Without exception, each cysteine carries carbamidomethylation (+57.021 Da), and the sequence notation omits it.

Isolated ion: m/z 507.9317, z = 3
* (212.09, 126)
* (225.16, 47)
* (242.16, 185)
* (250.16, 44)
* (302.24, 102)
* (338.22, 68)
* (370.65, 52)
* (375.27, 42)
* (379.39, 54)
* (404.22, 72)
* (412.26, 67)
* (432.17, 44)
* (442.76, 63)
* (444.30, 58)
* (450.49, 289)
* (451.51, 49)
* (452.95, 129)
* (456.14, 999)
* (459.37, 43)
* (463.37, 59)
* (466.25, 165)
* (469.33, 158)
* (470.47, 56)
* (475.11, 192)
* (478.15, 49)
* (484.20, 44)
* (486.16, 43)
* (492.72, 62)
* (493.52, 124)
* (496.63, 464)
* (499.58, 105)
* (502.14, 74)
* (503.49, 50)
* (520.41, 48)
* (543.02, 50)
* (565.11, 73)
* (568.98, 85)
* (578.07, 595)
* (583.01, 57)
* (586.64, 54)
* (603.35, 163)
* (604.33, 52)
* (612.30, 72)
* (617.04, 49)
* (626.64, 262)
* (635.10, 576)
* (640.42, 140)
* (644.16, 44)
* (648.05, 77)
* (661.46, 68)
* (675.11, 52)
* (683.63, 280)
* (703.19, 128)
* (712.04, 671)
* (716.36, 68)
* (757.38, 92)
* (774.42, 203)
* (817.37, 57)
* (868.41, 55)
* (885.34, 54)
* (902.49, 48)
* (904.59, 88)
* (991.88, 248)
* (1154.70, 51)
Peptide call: VGPNYSSTLHKYR (99%)
Chemical formula: C68H104N20O20 | Precursor error: -0.2 ppm | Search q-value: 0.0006 | Taxon: Caenorhabditis elegans | Neutral mass: 1520.773 Da | Order not shown by the fragments: Y12-R13
Peak annotations: y4^2+ or y7^3+ = 302.24; y2 = 338.22; y7^2+ = 452.95; y11^3+ = 456.14; y3 = 466.25; y12^3+ = 475.11; y8^2+ = 496.63; y9-H2O^2+ = 568.98; y9^2+ = 578.07; y4 = 603.35; y4 M+1 = 604.33; y10^2+ = 635.10; y11^2+ = 683.63; y12^2+ = 712.04; y5 = 716.36; y6 = 817.37; y7 = 904.59; y9 = 1154.70

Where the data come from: The sample under study is from Caenorhabditis elegans. Recorded for this sample: strain: N2; genotype: wild type; material: whole worms; time: young adult; extract: amyloid enrichment (water-recovered, NaCl-precipitated insoluble fraction). Cleaved with trypsin. For these measurements the instrument was Orbitrap Fusion Lumos and fragmentation was done by HCD. Fragment m/z values are accurate only to about 0.5.